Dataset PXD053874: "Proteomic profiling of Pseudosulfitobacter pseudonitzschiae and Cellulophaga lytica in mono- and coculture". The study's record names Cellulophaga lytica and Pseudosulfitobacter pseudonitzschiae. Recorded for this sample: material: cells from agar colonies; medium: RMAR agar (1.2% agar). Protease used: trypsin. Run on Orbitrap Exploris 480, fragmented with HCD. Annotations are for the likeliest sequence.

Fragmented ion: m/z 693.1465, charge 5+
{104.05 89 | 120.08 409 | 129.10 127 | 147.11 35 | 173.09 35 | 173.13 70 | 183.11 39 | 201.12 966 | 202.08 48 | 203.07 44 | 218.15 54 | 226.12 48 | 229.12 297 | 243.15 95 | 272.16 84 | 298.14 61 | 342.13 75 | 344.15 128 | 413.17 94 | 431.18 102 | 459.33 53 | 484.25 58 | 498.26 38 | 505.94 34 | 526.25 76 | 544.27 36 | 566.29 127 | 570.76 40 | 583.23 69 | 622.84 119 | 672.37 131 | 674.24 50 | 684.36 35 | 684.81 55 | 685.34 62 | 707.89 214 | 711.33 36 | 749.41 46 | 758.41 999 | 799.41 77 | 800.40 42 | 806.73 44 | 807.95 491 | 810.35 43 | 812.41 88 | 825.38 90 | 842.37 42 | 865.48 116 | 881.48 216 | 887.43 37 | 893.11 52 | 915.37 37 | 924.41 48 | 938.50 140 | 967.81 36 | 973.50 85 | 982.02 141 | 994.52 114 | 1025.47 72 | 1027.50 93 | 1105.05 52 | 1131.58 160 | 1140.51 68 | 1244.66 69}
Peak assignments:
147.11	y1
218.15	y2
459.33	y4
865.48	y8
994.52	y9
1131.58	y10
566.29	y10²⁺
1244.66	y11
622.84	y11²⁺
672.37	y12²⁺
707.89	y13²⁺
758.41	y14²⁺
505.94	y14³⁺
807.95	y15²⁺
881.48	y16²⁺
938.50	y17²⁺
982.02	y18²⁺
1105.05	y20²⁺
812.41	y22³⁺
229.12	b2
344.15	b3
431.18	b4
544.27	b5
1027.50	b10
684.81	b13²⁺
924.41	b17²⁺
129.10	y1-H2O
749.41	y14-H2O²⁺
413.17	b4-H2O
526.25	b5-H2O
201.12	a2
173.09	internal TA
202.08	internal SN
203.07	internal DS
243.15	internal NK
272.16	internal VTA
342.13	internal PED
583.23	internal PGSPED
674.24	internal PEDMSN
104.05	M immonium
120.08	F immonium
Peptide matches:
- DLDSINKPGSPEDMSNFVTAVIHEGSFDKLAK (confident, 99%)
Modified residues: none
Chemical formula: C151H237N39O52S
Theoretical neutral mass: 3460.6821 Da
Mass error: +4.1 ppm
Source protein: L-glutamate gamma-semialdehyde dehydrogenase (Celly_0635, F0RB68)
Location: 350-381
Species: Cellulophaga lytica
Precursor neutral mass: 3460.696 Da
Residues the ladder does not order: D1-L2, N6-S10, P11-E12, G25-D28, K29-L30